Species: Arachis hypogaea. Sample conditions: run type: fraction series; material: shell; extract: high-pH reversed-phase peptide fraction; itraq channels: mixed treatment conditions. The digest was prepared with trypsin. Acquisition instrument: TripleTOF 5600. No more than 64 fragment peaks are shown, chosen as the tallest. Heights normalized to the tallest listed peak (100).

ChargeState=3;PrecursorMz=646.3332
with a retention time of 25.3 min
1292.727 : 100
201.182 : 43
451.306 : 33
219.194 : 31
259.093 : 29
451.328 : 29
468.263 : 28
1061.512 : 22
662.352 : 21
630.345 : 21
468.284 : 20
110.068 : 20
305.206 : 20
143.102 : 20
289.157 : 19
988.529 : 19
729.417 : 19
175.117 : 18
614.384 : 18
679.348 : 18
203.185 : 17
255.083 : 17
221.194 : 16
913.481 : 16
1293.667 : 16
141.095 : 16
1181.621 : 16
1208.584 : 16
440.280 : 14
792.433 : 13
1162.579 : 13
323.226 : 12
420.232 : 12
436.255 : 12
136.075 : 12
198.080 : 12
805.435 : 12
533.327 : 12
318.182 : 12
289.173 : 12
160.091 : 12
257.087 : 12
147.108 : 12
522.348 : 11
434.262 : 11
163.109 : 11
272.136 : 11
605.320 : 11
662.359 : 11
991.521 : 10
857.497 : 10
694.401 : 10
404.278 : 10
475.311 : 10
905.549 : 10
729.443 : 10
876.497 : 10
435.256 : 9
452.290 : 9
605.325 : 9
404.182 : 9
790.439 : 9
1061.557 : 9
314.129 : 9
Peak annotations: 175.117 [y1 +R] | 289.157 [y2 +N] | 404.182 [y3 +D] | 630.345 [y5 +LI] | 729.417 [y6 +V] | 876.497 [y7 +F] | 991.521 [y8 +D] | 1162.579 [y10 +GN] | 468.284 [b1 +[+304.2054]-Y] | 605.325 [b2 +H] | 662.359 [b3 +G] | 1061.512 [b7] | 1208.584 [b8 +F] | 272.136 [y2-17] | 440.280 [a1] | 110.068 [immonium H] | 136.075 [immonium Y] | 305.206 [whole tag]
Peptide candidates:
1. [+304.2054]-YHGLGNDFVLIDNR: 99%
Mods: an iTRAQ 8-plex tag on the N-terminus
Theoretical neutral mass: 1936.0110 Da
Precursor error: -17.1 ppm
Share of listed intensity explained: 26%
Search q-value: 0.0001
Residues whose order the peaks leave open: G5-N6